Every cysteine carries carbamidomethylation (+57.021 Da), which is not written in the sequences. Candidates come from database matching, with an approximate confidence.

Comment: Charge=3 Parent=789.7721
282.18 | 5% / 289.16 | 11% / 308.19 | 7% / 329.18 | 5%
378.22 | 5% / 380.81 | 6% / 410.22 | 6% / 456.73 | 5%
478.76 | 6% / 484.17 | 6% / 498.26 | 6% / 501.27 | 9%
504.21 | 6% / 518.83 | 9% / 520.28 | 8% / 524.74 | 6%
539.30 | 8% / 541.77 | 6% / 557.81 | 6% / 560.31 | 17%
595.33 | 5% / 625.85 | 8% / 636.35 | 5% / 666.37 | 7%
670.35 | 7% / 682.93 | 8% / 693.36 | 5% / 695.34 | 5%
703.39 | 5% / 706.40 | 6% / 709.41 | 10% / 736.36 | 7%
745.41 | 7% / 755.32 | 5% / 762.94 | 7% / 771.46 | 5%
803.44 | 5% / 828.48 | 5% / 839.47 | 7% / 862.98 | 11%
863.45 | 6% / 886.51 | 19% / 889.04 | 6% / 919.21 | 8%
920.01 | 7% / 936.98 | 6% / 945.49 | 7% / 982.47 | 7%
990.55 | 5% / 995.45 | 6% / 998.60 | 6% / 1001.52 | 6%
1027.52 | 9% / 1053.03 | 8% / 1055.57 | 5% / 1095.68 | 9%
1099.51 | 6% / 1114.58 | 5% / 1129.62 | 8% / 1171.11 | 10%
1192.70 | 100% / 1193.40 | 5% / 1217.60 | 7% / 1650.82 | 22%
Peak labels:
- 289.16: y2
- 539.30: y4
- 709.41: y6
- 1001.52: y8
- 501.27: y8(2+)
- 1114.58: y9
- 557.81: y9(2+)
- 706.40: y12(2+)
- 762.94: y13(2+)
- 862.98: y15(2+)
- 920.01: y16(2+)
- 282.18: b3-H2O
Best match: LSVQTNEAILLALYEAVHLNR [90%]
PTMs: none
Bonds covered: 9 of 20
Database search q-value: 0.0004
Measured neutral mass: 2366.294 Da
Residues whose order the peaks leave open: L1-T5, E7-A8, L10-A12, Y14-E15, A16-V17, H18-L19, N20-R21

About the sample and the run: This sample is of Mus musculus origin. Experimental condition: material: sperm from caudal epididymis; time: 8 weeks old; multiplexed genotypes: Tmem232 knockout and wild type. The sample was digested using trypsin. Measurements were performed with timsTOF Pro as the instrument. Fragment peaks have been charge-reduced to 1+ wherever their charge could be determined.